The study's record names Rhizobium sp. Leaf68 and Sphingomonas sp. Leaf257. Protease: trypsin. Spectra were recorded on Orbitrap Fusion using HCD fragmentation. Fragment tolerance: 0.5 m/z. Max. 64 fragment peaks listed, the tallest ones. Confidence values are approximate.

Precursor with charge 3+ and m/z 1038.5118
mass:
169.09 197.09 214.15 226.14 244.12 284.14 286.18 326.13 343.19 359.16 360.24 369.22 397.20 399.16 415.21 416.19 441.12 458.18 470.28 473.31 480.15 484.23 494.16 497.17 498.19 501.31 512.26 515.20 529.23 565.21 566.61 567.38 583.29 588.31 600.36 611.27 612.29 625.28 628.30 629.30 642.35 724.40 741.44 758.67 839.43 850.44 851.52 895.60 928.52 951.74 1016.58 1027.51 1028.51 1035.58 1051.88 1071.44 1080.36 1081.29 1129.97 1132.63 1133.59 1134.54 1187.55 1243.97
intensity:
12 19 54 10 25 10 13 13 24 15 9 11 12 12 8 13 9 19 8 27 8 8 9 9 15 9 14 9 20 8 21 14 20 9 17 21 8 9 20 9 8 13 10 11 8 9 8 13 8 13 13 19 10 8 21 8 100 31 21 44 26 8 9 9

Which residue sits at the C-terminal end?
Arginine [R].

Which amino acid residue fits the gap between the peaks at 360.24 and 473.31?
Gap: 113.07 | Match: leucine or isoleucine (L/I) | Residue mass: 113.08

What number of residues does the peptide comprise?
It contains 29 residues.

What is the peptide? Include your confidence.
VNEDGLLDVGAEISADHFVPGQYVDIQGR
Chance of being right: 99%

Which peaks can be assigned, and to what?
b2-NH3 (197.09), b2 (214.15), b3-NH3 (326.13), b3 (343.19), y3 (360.24), b4 (458.18), y4 (473.31), b5-H2O (497.17), b5-NH3 (498.19), b5 (515.20), y5 (588.31), a6 (600.36), b6-NH3 (611.27), b6-NH3 isotope (612.29), b6 (628.30), b6 isotope (629.30), b7-NH3 (724.40), b7 (741.44), b8-NH3 (839.43), y7 (850.44), y17^2+ (951.74), y9 (1035.58), y19^2+ (1051.88), y20^2+ (1080.36), y10 (1132.63), y10 isotope (1133.59), y22^2+ (1187.55), y23^2+ (1243.97)

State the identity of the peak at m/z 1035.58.
Peak m/z 1035.58 -> y9: the last 9 residues (GQYVDIQGR), charge 1+.

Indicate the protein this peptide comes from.
50S ribosomal protein L3 (rplC, A0ABU5LVA5, Sphingomonas sanguinis), residues 85 to 113.